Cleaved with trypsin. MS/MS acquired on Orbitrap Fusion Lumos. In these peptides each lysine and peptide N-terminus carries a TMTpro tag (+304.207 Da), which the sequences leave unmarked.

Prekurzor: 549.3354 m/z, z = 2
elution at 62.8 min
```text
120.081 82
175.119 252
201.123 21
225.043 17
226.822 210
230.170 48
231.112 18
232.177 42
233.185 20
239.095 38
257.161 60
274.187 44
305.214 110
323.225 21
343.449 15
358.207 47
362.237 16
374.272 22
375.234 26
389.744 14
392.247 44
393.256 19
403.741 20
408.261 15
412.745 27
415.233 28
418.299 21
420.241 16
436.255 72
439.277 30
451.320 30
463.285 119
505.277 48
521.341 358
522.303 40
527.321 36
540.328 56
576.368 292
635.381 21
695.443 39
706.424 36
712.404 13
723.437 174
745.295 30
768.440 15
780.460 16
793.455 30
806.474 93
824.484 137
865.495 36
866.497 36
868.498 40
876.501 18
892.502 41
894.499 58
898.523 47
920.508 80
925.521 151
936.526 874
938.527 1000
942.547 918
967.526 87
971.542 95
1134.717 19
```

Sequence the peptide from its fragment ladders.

Precursor at m/z 549.3354 and 2+, hence neutral mass 1096.656 Da.

y ions: C-terminus first, starting mass water plus a proton (19.018):
y1 175.119: +156.101 = R
y2 274.187: +99.068 = V
y3 375.234: +101.047 = T
y4 522.303: +147.069 = F
y5 635.381: +113.078 = L/I
y6 706.424: +71.043 = A
Between the last y ion and the whole peptide (MH+): 391.24 = S with the terminal +304.21

Reading the b ions from the N-terminus, with a proton (1.007) as the start:
b1 392.247: +391.240 = S with the terminal +304.21
b2 463.285: +71.038 = A
b3 576.368: +113.083 = L/I
b4 723.437: +147.069 = F
b5 824.484: +101.047 = T
(MH+ - H2O) less the final b ion: 255.17 = perhaps R + V (order unknown)

The matching peptide is SALFTVR; 1096.657 Da is its calculated mass. The ladders do not distinguish L from I.

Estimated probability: 99%
Ion assignments: 175.119 = y1+, 274.187 = y2+, 375.234 = y3+, 522.303 = y4+, 635.381 = y5+, 706.424 = y6+, 392.247 = b1+, 463.285 = b2+, 576.368 = b3+, 723.437 = b4+, 824.484 = b5+, 257.161 = y2-NH3+, 358.207 = y3-NH3+, 505.277 = y4-NH3+, 806.474 = b5-H2O+, 695.443 = a4+, 540.328 = p-H2O++, 120.081 = Imm-F, 305.214 = intact tag